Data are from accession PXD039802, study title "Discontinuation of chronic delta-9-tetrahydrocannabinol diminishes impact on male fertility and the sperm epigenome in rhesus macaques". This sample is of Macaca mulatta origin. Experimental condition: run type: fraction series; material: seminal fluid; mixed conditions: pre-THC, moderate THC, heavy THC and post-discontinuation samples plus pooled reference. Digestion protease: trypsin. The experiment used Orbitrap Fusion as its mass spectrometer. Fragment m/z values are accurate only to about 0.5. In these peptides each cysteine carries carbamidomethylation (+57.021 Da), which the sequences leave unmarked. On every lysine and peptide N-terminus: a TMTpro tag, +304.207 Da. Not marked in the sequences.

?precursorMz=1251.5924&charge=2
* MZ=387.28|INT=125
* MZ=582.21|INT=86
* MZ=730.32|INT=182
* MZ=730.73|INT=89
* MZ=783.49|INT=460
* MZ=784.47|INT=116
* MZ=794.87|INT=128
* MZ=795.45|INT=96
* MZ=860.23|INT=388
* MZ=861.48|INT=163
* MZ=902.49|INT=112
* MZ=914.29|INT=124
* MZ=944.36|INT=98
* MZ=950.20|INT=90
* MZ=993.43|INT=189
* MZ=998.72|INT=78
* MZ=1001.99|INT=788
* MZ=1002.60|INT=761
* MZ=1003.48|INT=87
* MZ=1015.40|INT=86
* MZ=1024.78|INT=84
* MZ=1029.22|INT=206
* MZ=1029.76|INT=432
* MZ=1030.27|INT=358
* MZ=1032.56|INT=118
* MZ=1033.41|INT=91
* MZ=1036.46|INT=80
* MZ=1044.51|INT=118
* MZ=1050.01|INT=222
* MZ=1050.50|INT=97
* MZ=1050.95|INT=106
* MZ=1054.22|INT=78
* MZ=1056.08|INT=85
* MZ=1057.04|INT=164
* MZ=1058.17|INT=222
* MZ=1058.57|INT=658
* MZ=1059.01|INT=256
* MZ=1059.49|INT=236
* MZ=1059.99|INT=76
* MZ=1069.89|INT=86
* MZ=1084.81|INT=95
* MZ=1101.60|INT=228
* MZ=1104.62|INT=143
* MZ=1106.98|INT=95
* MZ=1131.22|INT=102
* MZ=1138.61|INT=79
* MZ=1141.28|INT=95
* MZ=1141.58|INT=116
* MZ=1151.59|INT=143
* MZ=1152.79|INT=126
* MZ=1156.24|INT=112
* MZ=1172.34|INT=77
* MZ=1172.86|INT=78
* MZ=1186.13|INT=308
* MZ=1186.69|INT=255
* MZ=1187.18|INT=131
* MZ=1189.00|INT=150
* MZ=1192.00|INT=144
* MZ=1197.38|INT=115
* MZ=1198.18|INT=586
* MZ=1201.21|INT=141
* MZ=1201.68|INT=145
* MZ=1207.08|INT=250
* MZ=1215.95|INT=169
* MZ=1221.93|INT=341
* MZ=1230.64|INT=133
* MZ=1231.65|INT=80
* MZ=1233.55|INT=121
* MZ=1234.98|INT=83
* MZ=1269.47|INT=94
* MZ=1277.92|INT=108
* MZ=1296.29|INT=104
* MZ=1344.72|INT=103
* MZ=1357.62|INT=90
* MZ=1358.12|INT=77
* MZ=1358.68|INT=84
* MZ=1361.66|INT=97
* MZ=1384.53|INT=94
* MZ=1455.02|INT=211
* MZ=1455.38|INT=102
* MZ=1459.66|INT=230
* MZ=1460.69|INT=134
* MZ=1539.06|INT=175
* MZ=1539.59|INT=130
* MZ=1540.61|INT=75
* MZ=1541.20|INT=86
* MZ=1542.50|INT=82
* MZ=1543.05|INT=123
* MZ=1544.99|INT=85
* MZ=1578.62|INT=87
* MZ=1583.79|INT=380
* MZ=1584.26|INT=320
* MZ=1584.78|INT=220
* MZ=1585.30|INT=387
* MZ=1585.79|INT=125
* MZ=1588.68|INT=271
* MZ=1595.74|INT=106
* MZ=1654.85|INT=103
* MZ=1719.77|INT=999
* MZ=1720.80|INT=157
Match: SHCLAEVENDEMPADLPSLA
Certainty: toss-up
Other candidates: SHCIAEVENDEMPADLPSLA - toss-up
Mass alone cannot separate the I and L versions.
Measured neutral mass: 2501.170 Da
Peak annotations, taking the likeliest candidate:
387.28 → y4
783.49 → y8
1056.08 → y19²⁺
1002.60 → b6
1101.60 → b7
1230.64 → b8
1344.72 → b9
1459.66 → b10
1588.68 → b11
1719.77 → b12
1001.99 → b15²⁺
1058.57 → b16²⁺
1003.48 → b6 isotope
1231.65 → b8 isotope
1460.69 → b10 isotope
1720.80 → b12 isotope